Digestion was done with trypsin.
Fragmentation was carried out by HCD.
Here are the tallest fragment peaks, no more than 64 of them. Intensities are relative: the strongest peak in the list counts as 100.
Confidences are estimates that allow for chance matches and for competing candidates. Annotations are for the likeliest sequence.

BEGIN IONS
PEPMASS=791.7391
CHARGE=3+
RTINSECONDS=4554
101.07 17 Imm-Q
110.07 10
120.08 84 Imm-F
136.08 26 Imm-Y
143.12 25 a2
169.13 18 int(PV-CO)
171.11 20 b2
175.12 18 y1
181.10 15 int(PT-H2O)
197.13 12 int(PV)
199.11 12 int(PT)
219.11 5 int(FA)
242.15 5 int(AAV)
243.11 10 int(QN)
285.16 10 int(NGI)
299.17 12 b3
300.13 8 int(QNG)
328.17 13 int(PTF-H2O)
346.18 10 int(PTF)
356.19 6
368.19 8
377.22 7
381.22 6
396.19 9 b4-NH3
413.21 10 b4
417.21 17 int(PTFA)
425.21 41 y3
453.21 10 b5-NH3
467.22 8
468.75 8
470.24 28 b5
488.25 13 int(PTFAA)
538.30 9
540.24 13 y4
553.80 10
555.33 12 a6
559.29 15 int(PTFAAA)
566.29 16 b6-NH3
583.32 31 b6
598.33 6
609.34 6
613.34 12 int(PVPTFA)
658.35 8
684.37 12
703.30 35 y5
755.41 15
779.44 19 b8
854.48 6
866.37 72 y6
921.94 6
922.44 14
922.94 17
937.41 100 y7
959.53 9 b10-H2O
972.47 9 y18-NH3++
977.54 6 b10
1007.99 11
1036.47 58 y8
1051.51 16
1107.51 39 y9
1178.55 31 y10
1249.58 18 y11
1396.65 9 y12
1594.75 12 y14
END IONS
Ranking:
1. AVQNGIPVPTFAAAVAYYDSYR | very high
Chemical formula: C110H161N27O32 | Calculated monoisotopic mass: 2372.1801 Da | Share of listed intensity explained: 84% | Bonds covered: 17 of 21 | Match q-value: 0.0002 | Termini: one end was not made by the enzyme | Order taken from the database: A1-V2, P7-V8, P9-T10, S20-Y21